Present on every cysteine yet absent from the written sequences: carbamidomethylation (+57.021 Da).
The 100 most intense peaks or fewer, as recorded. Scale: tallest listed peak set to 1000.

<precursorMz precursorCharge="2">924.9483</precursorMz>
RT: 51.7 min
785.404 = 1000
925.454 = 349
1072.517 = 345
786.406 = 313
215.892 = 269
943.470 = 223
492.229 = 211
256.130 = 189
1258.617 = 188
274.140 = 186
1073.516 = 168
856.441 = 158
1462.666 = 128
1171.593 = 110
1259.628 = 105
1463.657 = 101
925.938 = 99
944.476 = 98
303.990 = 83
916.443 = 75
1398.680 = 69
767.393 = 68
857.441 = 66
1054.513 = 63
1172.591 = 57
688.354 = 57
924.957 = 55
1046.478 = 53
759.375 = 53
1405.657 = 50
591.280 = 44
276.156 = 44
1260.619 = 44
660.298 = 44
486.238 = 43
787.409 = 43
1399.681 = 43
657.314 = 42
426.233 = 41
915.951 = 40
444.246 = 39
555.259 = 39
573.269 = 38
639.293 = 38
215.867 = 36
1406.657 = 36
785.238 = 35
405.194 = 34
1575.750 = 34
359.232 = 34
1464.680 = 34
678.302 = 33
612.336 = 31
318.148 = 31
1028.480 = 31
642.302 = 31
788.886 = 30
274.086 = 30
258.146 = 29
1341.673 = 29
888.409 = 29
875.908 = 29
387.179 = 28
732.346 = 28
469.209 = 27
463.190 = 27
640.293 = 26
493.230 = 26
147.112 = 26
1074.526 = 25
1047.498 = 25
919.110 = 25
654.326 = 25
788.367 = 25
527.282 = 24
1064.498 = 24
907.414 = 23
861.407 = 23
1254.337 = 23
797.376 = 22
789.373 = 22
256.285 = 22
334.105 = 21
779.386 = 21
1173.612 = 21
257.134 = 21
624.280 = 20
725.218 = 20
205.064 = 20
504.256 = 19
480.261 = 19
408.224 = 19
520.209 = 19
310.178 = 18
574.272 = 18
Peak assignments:
y(1): 147.112
y(2): 276.156
y(3): 405.194
y(4): 492.229
y(6): 688.354
y(7): 785.404
y(8): 856.441
y(9): 943.470
y(10): 1072.517
y(11): 1171.593
y(13): 1405.657
y(14): 1462.666
y(15): 1575.750
y(15)^2+: 788.367
b(3): 274.140
b(5): 444.246
b(6): 591.280
b(7): 678.302
b(11): 1064.498
b(13): 1258.617
y(2)-H2O: 258.146
y(7)-H2O: 767.393
y(10)-H2O: 1054.513
y(14)-CH4SO: 1398.680
y(15)-H2O^2+: 779.386
b(3)-H2O: 256.130
b(5)-H2O: 426.233
b(6)-CH4SO: 527.282
b(6)-H2O: 573.269
b(7)-H2O: 660.298
b(8)-H2O: 759.375
b(9)-H2O: 888.409
b(11)-H2O: 1046.478
precursor-H2O^2+: 915.951
precursor-NH3^2+: 916.443
int GM[+15.9949]: 205.064
int LGM[+15.9949]: 318.148
b(3)-H2O isotope: 257.134
y(4) isotope: 493.230
b(6)-H2O isotope: 574.272
y(7) isotope: 786.406
y(7) 2nd isotope: 787.409
y(8) isotope: 857.441
y(9) isotope: 944.476
y(10) isotope: 1073.516
y(10) 2nd isotope: 1074.526
y(11) isotope: 1172.591
b(13) isotope: 1259.628
y(14)-CH4SO isotope: 1399.681
y(13) isotope: 1406.657
y(14) isotope: 1463.657
Top candidate: SSVLGM[+15.9949]SVESAPPVSEEK
Est. probability: 0.99
Mods: oxidation on M6 | Formula: C77H129N19O31S | Bonds covered: 15 of 17 | Protein: TP53-binding protein 1 (TP53BP1, E1BDS6) | Measured neutral mass: 1847.882 Da

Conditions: The biological material was derived from Bos taurus. Sample details: material: testes parenchyma. The proteins were cleaved with trypsin. The peptide ions were fragmented by HCD; the mass spectrometer was Q Exactive.